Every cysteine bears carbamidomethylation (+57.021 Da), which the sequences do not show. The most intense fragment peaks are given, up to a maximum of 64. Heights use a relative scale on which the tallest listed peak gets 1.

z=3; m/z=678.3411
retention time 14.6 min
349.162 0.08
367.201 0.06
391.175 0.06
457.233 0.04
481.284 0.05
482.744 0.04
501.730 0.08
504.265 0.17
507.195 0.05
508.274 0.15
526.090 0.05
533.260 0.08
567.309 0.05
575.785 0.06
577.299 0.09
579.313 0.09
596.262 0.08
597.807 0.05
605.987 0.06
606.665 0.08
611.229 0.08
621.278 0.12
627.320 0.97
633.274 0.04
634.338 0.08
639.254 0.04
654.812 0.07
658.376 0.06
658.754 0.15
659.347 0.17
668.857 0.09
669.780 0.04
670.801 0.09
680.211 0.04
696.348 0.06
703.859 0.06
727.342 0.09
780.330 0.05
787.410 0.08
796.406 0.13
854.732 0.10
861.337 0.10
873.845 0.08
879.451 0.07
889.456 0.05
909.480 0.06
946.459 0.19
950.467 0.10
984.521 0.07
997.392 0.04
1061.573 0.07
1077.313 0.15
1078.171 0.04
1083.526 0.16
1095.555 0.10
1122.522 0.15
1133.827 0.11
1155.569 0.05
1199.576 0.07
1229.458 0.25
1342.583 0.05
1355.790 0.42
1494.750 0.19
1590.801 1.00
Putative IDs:
1. GCPKPPEIAHGYVEHSVR [80%]
Precursor neutral mass: 2032.001 Da
Fragment annotation:
627.32  y5
889.46  y7
946.46  y8
1083.53  y9
634.34  y11++
1590.80  y14
605.99  y16+++
879.45  b8
950.47  b9
703.86  b13++
533.26  y9-H2O++
508.27  PPEIA internal

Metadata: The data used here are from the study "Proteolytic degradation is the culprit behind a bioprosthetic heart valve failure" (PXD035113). Taxon: Homo sapiens. Digested with trypsin. Acquisition was done on maXis.